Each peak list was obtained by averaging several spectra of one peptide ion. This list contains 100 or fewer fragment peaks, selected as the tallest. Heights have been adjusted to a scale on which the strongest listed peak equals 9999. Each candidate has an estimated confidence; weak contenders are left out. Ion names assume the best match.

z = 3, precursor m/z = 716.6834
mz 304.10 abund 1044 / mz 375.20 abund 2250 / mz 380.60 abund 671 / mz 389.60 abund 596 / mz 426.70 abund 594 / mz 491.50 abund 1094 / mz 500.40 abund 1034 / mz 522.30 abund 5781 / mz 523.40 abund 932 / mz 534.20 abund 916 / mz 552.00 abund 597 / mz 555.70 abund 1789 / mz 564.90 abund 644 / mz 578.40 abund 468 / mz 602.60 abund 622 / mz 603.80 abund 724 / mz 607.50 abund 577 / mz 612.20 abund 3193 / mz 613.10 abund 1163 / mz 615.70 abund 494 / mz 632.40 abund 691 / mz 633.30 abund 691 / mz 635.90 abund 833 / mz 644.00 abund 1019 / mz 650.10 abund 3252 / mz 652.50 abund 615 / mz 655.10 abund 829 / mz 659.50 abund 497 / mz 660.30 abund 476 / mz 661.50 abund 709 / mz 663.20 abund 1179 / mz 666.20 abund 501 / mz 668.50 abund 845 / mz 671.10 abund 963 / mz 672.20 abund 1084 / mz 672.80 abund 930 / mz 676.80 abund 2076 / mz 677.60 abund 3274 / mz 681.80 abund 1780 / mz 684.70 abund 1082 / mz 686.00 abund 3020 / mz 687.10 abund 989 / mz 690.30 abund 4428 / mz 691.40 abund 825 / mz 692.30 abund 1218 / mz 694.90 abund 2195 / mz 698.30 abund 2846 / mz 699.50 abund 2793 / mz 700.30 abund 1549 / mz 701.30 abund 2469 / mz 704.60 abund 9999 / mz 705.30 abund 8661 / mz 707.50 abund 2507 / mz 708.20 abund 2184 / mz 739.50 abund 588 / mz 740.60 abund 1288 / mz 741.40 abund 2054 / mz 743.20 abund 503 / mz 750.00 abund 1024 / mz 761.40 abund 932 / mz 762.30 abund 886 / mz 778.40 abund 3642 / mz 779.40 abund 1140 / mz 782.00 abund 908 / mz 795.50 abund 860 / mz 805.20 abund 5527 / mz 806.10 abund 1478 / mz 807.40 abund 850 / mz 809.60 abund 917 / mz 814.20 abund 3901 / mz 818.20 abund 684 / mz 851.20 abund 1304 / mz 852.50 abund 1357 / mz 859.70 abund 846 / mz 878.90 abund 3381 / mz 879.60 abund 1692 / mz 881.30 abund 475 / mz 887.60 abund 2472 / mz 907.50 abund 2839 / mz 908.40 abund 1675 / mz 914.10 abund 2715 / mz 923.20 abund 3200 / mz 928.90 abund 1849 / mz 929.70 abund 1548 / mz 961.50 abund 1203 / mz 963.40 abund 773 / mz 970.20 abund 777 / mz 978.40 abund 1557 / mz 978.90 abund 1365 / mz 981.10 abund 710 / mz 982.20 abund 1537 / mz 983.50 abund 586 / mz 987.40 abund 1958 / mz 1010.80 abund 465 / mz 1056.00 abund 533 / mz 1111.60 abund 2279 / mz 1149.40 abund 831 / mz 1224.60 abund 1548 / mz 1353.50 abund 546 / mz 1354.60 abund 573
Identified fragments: 304.10 is y2; 375.20 is y3; 500.40 is b8²⁺; 522.30 is y4; 523.40 is y4 isotope; 564.90 is b9²⁺; 632.40 is y5-H2O; 633.30 is y5-NH3; 676.80 is b11-H2O²⁺; 686.00 is b11²⁺; 750.00 is b12²⁺; 761.40 is y6-NH3; 778.40 is y6; 779.40 is y6 isotope; 814.20 is b13²⁺; 878.90 is y14²⁺; 887.60 is b14²⁺; 907.50 is y7; 908.40 is y7 isotope; 914.10 is b15-H2O²⁺; 923.20 is b15²⁺; 928.90 is y15²⁺; 987.40 is b16²⁺; 1010.80 is y16²⁺
Sequence: QYTLNHLEELEQQFAER
Certainty: confident, 99%
Other contenders: none
PTMs: none
Matched intensity: 30%
Bond coverage: 12 of 16
Residues whose order the peaks leave open: L4-E8

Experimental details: The origin of the sample is Schizosaccharomyces pombe. These are CID spectra. Low-resolution MS/MS; allow 0.5 m/z on fragment masses.